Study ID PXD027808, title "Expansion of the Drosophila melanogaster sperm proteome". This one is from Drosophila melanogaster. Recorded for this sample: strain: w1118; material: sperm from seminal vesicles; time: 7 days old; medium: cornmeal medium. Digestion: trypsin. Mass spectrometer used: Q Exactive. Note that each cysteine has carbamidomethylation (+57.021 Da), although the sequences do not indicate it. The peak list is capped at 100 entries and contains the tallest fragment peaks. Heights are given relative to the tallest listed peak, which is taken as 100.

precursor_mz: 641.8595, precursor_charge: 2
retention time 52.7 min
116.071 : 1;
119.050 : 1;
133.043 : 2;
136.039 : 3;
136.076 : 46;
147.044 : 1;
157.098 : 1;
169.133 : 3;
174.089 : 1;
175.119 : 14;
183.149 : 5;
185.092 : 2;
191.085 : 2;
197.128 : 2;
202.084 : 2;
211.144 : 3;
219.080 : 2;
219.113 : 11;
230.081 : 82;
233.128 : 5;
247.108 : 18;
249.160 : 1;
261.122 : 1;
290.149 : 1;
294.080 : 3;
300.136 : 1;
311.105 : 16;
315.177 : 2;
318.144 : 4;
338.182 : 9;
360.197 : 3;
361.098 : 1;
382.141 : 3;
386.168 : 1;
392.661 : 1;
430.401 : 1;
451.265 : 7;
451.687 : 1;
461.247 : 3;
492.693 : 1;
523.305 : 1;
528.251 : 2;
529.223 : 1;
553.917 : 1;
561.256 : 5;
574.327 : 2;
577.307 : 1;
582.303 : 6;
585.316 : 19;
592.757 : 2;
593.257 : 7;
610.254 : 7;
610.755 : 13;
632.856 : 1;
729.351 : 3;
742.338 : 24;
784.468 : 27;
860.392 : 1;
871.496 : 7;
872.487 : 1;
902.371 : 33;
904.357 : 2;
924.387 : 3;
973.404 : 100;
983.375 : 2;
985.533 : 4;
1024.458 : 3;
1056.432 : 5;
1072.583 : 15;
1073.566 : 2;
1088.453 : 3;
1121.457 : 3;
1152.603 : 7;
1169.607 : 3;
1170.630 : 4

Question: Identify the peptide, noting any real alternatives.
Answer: LPSNSPLLTGQR, almost certain, 99%

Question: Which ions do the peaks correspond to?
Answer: 175.119 -> y1, 183.149 -> a2, 211.144 -> b2, 360.197 -> y3, 461.247 -> y4, 574.327 -> y5, 585.316 -> y11^2+, 632.856 -> precursor-18^2+, 784.468 -> y7, 871.496 -> y8, 985.533 -> y9, 1072.583 -> y10, 1152.603 -> y11-17, 1169.607 -> y11

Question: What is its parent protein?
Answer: H(+)-transporting two-sector ATPase (Vha68-3, Q9VK47), residues 343 to 354.

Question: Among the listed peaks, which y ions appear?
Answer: y1, y3, y4, y5, y7, y8, y9, y10 and y11.

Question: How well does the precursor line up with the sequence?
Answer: The calculated m/z is 641.8593, so the error is +0.3 ppm.

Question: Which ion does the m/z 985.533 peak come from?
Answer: m/z 985.533 is labelled y9, which refers to the last 9 residues (NSPLLTGQR), charge 1+.